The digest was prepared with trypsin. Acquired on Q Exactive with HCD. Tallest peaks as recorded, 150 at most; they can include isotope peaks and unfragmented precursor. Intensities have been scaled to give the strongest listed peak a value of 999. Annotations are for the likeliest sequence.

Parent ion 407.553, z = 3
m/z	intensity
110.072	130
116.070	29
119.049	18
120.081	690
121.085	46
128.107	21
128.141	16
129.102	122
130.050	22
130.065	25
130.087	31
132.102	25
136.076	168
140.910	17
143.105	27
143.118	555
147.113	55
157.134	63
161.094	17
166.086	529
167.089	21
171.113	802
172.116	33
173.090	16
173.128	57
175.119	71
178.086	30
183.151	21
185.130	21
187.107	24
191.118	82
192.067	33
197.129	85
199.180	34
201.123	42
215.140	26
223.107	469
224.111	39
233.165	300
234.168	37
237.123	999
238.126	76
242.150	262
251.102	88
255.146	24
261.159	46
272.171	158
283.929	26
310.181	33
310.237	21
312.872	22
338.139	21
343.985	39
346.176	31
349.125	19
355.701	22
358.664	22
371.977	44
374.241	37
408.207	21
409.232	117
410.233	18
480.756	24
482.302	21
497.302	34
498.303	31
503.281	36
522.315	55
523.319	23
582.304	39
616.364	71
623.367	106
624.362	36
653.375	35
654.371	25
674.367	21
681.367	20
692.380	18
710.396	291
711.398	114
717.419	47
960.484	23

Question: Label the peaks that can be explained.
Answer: y1 +R (175.119) | y2 +P (272.171) | y3 +H (409.232) | y4 +L (522.315) | y5 +T (623.367) | y6 +S (710.396) | y6(2+) (355.701) | y8 +SY (960.484) | y8(2+) (480.756) | b2 +FI (261.159) | y2-NH3 (255.146) | y6-H2O (692.380) | a2 (233.165) | imm(H) (110.072) | imm(F) (120.081) | imm(Y) (136.076) | imm(F) M+1 (121.085) | a2 M+1 (234.168) | y3 M+1 (410.233) | y4 M+1 (523.319) | y6 M+1 (711.398)

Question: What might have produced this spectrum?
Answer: FISYSTLHPR (99%)

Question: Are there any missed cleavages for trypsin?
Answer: No missed cleavages.